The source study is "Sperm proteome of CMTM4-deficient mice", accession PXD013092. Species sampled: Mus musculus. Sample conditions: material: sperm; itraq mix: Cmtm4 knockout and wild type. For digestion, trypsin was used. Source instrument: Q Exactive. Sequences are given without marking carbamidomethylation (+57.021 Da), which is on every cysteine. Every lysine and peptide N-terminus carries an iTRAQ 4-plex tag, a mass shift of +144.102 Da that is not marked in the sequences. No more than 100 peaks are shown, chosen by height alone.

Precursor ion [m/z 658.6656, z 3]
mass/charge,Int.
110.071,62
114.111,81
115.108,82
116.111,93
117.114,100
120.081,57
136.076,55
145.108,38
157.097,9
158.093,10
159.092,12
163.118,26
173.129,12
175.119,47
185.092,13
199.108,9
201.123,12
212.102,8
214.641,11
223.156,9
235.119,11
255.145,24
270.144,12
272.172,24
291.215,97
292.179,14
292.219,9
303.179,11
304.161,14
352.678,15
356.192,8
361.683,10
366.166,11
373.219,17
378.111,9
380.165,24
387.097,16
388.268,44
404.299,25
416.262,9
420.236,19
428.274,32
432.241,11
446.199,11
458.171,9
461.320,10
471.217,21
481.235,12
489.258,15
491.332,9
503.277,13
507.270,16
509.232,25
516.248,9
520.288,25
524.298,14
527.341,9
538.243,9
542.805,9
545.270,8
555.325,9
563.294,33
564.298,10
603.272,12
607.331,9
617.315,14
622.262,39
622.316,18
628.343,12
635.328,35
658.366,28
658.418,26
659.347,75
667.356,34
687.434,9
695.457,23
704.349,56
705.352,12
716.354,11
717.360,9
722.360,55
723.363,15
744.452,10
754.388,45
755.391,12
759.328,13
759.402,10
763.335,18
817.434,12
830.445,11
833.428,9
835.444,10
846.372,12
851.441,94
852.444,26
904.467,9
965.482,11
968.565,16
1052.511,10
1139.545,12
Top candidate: FQSQSLSSNPSFFTPR
Confidence: high, 99%
Close rivals: -
Formula: C86[13C]3H132N23[15N]O27
Calculated mass: 1972.9765 Da
Precursor mass error: -0.8 ppm
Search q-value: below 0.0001
Protein: Acrosin-binding protein (Acrbp, Q3V140)
Protein's organism: Mus musculus
Peak identities:
175.119 y1
272.172 y2
373.219 y3
520.288 y4
667.356 y5
754.388 y6
851.441 y7
965.482 y8
1052.511 y9
1139.545 y10
292.179 b1
420.236 b2
507.270 b3
635.328 b4
722.360 b5
835.444 b6
158.093 y1-NH3
255.145 y2-NH3
356.192 y3-NH3
833.428 y7-H2O
489.258 b3-H2O
617.315 b4-H2O
704.349 b5-H2O
817.434 b6-H2O
904.467 b7-H2O
607.331 a4
120.081 imm(F)
145.108 intact tag
114.111 reporter
115.108 reporter
116.111 reporter
117.114 reporter
705.352 b5-H2O isotope
723.363 b5 isotope
755.391 y6 isotope
852.444 y7 isotope